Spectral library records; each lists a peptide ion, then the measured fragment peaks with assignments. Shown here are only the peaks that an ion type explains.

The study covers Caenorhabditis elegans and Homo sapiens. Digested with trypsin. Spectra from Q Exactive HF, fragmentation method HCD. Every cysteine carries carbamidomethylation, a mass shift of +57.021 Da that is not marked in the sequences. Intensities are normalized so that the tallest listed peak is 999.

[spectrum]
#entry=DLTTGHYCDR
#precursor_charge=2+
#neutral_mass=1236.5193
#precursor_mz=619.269
#Product m/z,Intensity,Annotation
86.097,594,imm. L/I
110.072,633,imm. H
112.087,91,imm. R-NH3
136.076,587,imm. Y
158.092,103,y1-NH3
159.077,139,TG internal
175.120,596,y1
201.124,999,a2
215.139,126,LT internal
229.118,346,b2
312.155,112,b3-H2O
330.166,98,b3
373.210,369,LTTG internal
375.653,239,y5(2+)
404.163,121,y6(2+)
450.176,94,y3
454.689,157,y7(2+)
505.210,203,y8(2+)
613.238,197,y4
750.296,125,y5
807.316,266,y6
908.372,188,y7
1009.412,201,y8
Certainty: 99%